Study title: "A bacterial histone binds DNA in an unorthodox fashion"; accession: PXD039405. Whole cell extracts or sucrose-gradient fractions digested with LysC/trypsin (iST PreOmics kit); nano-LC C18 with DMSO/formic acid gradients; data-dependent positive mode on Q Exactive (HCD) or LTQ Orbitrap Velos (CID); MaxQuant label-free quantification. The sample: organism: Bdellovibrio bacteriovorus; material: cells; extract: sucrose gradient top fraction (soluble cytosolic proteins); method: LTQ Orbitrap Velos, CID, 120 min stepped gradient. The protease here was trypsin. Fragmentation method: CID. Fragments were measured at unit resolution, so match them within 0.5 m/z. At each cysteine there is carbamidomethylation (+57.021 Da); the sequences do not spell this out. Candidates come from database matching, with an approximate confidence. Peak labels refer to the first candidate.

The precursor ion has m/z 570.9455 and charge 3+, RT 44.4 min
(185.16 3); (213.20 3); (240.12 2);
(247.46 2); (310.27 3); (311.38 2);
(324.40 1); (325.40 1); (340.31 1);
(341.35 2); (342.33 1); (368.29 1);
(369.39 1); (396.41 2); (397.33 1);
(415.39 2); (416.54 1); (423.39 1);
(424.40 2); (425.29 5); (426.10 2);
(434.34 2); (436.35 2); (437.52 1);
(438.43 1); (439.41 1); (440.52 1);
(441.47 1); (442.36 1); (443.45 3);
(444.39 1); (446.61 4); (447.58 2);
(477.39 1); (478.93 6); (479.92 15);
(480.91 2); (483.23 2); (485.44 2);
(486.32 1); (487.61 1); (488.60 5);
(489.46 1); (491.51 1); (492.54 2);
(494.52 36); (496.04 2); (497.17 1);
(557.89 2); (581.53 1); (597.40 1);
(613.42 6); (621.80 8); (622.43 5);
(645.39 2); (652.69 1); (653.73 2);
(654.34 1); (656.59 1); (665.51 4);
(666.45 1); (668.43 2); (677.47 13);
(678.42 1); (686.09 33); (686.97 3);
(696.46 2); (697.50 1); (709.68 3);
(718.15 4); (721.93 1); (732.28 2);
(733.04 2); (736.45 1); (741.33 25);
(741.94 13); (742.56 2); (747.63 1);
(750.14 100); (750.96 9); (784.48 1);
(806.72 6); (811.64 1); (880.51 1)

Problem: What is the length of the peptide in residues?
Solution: Its length is 14 residues.

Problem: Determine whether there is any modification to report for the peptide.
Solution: Yes. What should be reported: oxidation on M9.

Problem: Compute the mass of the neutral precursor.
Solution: 1709.815 Da, calculated as (m/z − 1.00728) × 3.

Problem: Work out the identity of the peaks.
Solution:
ion	m/z
a2	185.16
b2	213.20
b3	341.35
y7^2	479.92
b9^2 or y3	494.52
y9^2	557.89
y10^2	621.80
y11^2	686.09
y12-17^2 or y12-18^2	741.33
y12^2	750.14
y13^2	806.72

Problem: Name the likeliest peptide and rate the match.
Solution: VIQQQGVSM[Oxidation]DDYRR
Probability: 99%

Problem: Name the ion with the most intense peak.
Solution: It is y12^2 at m/z 750.14: the last 12 residues (QQQGVSMDDYRR), charge 2+.